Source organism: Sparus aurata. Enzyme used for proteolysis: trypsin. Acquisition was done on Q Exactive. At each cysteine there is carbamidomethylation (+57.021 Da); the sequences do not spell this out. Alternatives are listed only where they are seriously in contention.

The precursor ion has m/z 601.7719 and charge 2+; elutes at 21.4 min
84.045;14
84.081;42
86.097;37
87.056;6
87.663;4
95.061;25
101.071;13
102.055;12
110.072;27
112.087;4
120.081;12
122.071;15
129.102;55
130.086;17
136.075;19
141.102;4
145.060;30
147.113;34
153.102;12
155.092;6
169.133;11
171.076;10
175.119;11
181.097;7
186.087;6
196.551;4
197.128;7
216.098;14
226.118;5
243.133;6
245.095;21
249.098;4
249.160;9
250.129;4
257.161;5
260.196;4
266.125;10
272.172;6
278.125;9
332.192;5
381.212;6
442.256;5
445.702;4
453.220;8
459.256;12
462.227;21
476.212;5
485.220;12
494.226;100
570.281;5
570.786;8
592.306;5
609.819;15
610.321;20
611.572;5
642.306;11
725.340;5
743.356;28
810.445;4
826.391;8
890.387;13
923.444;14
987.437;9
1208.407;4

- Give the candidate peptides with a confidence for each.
  - SGAPM(ox)TSSSSFK 99%

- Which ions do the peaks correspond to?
  84.081: imm K-NH3; 120.081: imm F; 129.102: y1-H2O; 130.086: y1-NH3; 145.060: b2; 147.113: y1; 216.098: b3; 226.118: int GAP; 381.212: y3; 445.702: y8++; 462.227: y9-CH4SO++; 485.220: y9-H2O++; 494.226: y9++; 642.306: y6; 725.340: y7-H2O; 743.356: y7; 826.391: y8-CH4SO; 890.387: y8; 923.444: y9-CH4SO; 987.437: y9

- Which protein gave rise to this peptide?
  Keratin 18b (LOC115584132, A0A671XAV3), residues 51 to 62.